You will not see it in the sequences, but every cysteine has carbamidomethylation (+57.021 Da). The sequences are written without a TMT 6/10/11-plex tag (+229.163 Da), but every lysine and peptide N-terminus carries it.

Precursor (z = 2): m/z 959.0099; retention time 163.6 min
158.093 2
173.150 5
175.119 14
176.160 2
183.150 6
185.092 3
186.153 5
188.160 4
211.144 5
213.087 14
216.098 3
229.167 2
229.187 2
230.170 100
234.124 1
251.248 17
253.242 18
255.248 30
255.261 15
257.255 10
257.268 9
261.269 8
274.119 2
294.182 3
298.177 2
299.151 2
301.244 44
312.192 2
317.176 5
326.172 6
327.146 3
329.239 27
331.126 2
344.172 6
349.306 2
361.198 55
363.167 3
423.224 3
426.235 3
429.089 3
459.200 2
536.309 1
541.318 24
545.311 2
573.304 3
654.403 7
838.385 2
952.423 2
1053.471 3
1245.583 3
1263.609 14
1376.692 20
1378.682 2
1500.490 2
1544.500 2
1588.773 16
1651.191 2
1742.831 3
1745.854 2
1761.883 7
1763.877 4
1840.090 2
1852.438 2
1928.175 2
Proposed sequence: VPDLPITNFSQDWR
Probability correct: 99%
Mods: only the fixed ones
Chemical formula: C85[13C]4H134N21[15N]O25
Theoretical neutral mass: 1915.9995 Da
Precursor mass error: +3.0 ppm
Matched intensity: 69%
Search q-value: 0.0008
Protein: Filamin-B-like (A0A3Q2DPS8)
Position in protein: 153-166
Protein's organism: Cyprinodon variegatus
Annotated peaks:
158.093 2 y1-NH3+
173.150 5 ?
175.119 14 y1+
176.160 2 ?
183.150 6 int. LP-CO
185.092 3 int. PD-CO
186.153 5 ?
188.160 4 ?
211.144 5 int. LP
213.087 14 int. PD
216.098 3 int. TN
229.167 2 ?
229.187 2 ?
230.170 100 cleaved tag
234.124 1 ?
251.248 17 ?
253.242 18 ?
255.248 30 ?
255.261 15 ?
257.255 10 ?
257.268 9 ?
261.269 8 ?
274.119 2 ?
294.182 3 int. PIT-H2O
298.177 2 ?
299.151 2 ?
301.244 44 a1+
312.192 2 int. PIT
317.176 5 ?
326.172 6 int. PDL
327.146 3 ?
329.239 27 b1+
331.126 2 int. SQD
344.172 6 y2-NH3+
349.306 2 ?
361.198 55 y2+
363.167 3 int. TNF
423.224 3 int. PDLP
426.235 3 int. PITN
429.089 3 ?
459.200 2 y3-NH3+
536.309 1 int. PDLPI
541.318 24 b3+
545.311 2 ?
573.304 3 int. PITNF
654.403 7 b4+
838.385 2 y6+
952.423 2 y7+
1053.471 3 y8+
1245.583 3 ?
1263.609 14 y10+
1376.692 20 y11+
1378.682 2 ?
1500.490 2 ?
1544.500 2 ?
1588.773 16 y13+
1651.191 2 ?
1742.831 3 ?
1745.854 2 ?
1761.883 7 ?
1763.877 4 ?
1840.090 2 ?
1852.438 2 ?
1928.175 2 ?

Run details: The origin of the sample is Cyprinodon variegatus. Experimental condition: run type: fraction series; material: liver; sex: male; TMT mix: 5 ethinyl estradiol 100 ng/L pools and 5 solvent control (DMSO) pools; time: 7 days exposure. The digesting enzyme was trypsin. Tandem mass spectra were obtained on LTQ Orbitrap Elite.